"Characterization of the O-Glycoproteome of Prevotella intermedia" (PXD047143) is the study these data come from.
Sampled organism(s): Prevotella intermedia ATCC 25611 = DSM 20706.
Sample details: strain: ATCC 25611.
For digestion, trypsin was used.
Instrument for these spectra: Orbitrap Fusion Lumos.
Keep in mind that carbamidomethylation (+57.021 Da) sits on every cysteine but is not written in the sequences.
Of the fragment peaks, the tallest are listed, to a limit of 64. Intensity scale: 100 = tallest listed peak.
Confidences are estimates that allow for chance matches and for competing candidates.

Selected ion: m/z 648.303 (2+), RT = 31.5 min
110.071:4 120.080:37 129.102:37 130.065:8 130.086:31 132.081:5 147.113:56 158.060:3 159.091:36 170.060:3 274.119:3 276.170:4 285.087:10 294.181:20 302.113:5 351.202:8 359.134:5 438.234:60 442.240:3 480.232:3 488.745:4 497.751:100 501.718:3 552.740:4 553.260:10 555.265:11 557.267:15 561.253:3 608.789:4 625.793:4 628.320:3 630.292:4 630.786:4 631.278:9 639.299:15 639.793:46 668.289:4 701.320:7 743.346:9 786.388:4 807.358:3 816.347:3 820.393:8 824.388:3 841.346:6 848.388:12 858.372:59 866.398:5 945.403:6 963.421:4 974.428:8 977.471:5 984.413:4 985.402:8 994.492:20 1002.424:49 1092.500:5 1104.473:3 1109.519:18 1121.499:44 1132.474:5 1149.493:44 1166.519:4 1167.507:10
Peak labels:
- y1 +K, 147.11
- y2 +F, 294.18
- y6, 668.29
- y7 +R, 824.39
- y9 +GL, 994.49
- y9(2+), 497.75
- y10 +D, 1109.52
- y10(2+), 555.27
- b2 +WD, 302.11
- b3 +G, 359.13
- b5 +LR, 628.32
- b9, 1002.42
- b9(2+), 501.72
- b10 +F, 1149.49
- y1-H2O, 129.10
- y1-NH3, 130.09
- y2-H2O, 276.17
- y7-NH3, 807.36
- y9-NH3, 977.47
- y9-H2O(2+), 488.75
- y10-NH3, 1092.50
- b9-H2O, 984.41
- b9-NH3, 985.40
- b10-NH3, 1132.47
- a2, 274.12
- a9, 974.43
- a10, 1121.50
- parent-H2O(2+), 639.30
- parent-NH3(2+), 639.79
- internal DGLR, 442.24
- immonium F, 120.08
- immonium W, 159.09
Proposed peptide: WDGLRGDSDFK
Est. probability: 70%
Competing matches: WDGLRDGSDFK (prob. 30%)
The peaks leave doubt about the order of one residue pair.
Precursor neutral mass: 1294.591 Da